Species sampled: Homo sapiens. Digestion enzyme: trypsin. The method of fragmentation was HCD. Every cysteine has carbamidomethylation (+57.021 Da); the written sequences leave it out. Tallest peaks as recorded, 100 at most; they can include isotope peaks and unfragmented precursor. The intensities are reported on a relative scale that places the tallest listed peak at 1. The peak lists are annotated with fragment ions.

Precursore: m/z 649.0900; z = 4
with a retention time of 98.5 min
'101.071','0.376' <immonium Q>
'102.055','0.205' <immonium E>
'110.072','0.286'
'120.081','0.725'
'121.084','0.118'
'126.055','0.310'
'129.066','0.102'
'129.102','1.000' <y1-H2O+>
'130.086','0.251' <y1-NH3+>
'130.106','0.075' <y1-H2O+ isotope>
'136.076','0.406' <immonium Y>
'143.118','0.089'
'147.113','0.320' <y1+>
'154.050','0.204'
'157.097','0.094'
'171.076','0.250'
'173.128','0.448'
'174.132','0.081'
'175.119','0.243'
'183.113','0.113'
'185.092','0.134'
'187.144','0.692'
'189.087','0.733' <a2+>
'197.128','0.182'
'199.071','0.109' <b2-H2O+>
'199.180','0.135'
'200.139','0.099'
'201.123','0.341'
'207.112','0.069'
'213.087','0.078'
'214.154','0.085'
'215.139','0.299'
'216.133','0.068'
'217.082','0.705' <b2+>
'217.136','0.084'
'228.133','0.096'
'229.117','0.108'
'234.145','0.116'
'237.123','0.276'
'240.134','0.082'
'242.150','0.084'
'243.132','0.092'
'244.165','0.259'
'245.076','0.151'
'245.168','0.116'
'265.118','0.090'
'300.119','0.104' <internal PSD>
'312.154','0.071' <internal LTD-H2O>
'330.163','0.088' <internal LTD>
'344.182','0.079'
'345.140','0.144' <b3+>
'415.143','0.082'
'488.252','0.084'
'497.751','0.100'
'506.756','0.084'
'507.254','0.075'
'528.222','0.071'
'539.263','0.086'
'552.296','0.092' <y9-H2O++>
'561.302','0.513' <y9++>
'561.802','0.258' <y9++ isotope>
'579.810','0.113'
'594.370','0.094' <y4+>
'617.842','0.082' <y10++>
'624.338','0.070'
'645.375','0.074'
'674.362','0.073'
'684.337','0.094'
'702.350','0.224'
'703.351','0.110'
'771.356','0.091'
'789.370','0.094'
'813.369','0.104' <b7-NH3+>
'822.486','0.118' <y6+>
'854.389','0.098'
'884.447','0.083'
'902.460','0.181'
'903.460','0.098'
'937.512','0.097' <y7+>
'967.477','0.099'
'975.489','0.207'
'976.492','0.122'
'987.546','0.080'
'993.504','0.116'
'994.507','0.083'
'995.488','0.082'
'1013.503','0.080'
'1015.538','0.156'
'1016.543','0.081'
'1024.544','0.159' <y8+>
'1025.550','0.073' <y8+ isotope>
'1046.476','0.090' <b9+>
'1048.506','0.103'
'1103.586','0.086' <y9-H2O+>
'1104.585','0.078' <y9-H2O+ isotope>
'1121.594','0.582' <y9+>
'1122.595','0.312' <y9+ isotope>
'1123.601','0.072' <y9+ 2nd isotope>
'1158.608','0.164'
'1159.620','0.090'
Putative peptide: SEQLTDRSEISLLPSDIDRYKK
Confidence in the match: 90%
Chemical formula: C111H185N31O40 | Calculated monoisotopic mass: 2592.3395 Da | Error: -3.3 ppm | Protein match: Glycerol-3-phosphate dehydrogenase, mitochondrial (GPD2, P43304) | Position in protein: 609-630 | Organism: Homo sapiens | Measured neutral mass: 2592.331 Da